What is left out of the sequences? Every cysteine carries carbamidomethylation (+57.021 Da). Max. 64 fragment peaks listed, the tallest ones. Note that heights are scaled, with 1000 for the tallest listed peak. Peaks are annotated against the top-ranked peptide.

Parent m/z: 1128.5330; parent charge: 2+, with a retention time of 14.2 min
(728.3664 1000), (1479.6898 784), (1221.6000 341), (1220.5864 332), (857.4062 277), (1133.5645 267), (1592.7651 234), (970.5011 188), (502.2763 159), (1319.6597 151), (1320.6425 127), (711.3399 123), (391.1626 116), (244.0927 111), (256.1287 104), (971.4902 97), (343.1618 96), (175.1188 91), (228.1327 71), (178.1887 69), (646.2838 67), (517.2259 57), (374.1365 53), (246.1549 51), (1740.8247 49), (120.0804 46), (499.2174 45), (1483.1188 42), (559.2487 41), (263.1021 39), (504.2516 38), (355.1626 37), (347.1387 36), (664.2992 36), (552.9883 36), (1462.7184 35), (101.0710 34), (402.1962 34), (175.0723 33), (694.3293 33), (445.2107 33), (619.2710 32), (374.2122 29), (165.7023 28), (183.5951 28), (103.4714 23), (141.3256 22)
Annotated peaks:
175.1188	y1
246.1549	y2
374.2122	y3
502.2763	y4
728.3664	y6
857.4062	y7
970.5011	y8
1133.5645	y9
1220.5864	y10
1319.6597	y11
1479.6898	y12
1592.7651	y13
175.0723	b2
402.1962	b4
517.2259	b5
664.2992	b6
711.3399	y6-NH3
256.1287	b3-H2O
499.2174	b5-H2O
646.2838	b6-H2O
228.1327	internal VQ
244.0927	internal QD
263.1021	internal DF
343.1618	internal VQD
347.1387	internal CVS
355.1626	internal PEQ
391.1626	internal QDF
101.0710	immonium Q
120.0804	immonium F
1221.6000	y10+i
Sequences that fit: {"SSVQDFICVSYLEPEQQAR": "99%"}
Modified residues: only the fixed ones | Intensity explained: 86% | Neutral mass: 2255.051 Da

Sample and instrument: Sample conditions: material: cells. Protein cleavage by trypsin. Source instrument: Orbitrap Fusion Lumos.